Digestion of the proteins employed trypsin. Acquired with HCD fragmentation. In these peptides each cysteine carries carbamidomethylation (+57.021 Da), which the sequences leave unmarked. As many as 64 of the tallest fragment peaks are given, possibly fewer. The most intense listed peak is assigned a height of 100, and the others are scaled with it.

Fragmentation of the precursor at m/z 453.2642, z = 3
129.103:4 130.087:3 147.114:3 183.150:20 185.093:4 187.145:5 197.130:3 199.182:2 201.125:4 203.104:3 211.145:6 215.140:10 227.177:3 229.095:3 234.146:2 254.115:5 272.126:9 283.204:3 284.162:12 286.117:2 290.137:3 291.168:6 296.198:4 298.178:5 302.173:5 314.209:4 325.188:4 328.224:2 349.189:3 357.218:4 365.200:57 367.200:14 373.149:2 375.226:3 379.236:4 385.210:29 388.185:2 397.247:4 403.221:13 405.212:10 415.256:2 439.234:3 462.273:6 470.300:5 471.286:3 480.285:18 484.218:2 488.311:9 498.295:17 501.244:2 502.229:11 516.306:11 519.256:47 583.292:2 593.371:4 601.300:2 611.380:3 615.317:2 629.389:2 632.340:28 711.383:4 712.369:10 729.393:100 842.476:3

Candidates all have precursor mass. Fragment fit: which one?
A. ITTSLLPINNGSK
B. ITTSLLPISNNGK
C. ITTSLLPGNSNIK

A, namely ITTSLLPINNGSK.

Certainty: secure, 99%
Marked peaks: 129.103 (y(1)-H2O) | 130.087 (y(1)-NH3) | 147.114 (y(1)) | 183.150 (internal-LP-CO) | 185.093 (internal-TT-H2O) | 187.145 (a(2)) | 197.130 (b(2)-H2O) | 199.182 (internal-LL-CO) | 201.125 (internal-SL) | 203.104 (internal-TT) | 211.145 (internal-LP) | 215.140 (b(2)) | 227.177 (internal-LL) | 229.095 (internal-NN) | 234.146 (y(2)) | 272.126 (internal-TTS-H2O) | 284.162 (internal-TSL-H2O) | 286.117 (internal-NNG) | 290.137 (internal-TTS) | 291.168 (y(3)) | 296.198 (internal-SLL-H2O) | 298.178 (b(3)-H2O) | 302.173 (internal-TSL) | 314.209 (internal-SLL) | 325.188 (internal-PIN) | 365.200 (y(7)(2+)) | 373.149 (internal-NNGS) | 375.226 (a(4)) | 385.210 (b(4)-H2O) | 388.185 (y(4)-NH3) | 403.221 (b(4)) | 405.212 (y(4)) | 415.256 (internal-TSLL) | 439.234 (internal-PINN) | 488.311 (a(5)) | 498.295 (b(5)-H2O) | 501.244 (y(5)-H2O) | 502.229 (y(5)-NH3) | 516.306 (b(5)) | 519.256 (y(5)) | 611.380 (b(6)-H2O) | 615.317 (y(6)-NH3) | 629.389 (b(6)) | 632.340 (y(6)) | 711.383 (y(7)-H2O) | 712.369 (y(7)-NH3) | 729.393 (y(7)) | 842.476 (y(8))